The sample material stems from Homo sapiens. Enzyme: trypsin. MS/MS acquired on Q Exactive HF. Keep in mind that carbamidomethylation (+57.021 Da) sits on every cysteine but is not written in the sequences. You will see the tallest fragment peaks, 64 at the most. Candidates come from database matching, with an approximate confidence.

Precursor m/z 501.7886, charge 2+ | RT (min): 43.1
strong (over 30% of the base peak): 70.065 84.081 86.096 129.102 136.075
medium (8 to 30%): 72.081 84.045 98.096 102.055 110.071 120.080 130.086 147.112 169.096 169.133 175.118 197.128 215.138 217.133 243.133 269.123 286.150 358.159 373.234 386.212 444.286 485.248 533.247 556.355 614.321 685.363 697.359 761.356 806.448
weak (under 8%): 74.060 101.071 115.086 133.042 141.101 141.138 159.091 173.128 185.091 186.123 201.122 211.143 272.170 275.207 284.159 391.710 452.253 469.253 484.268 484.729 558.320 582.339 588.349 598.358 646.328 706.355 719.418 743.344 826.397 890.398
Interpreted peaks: 70.065 (Imm-P), 136.075 (Imm-Y), 84.081 (Imm-K-NH3), 169.133 (a2), 72.081 (Imm-V), 197.128 (b2), 806.448 (y7), 175.118 (y1), 556.355 (y5), 98.096 (a1), 284.159 (b3), 719.418 (y6), 272.170 (y2)
Best hit: [+26.0157]-VASYGVKPR - tentative, 40%
Measured neutral mass: 1001.563 Da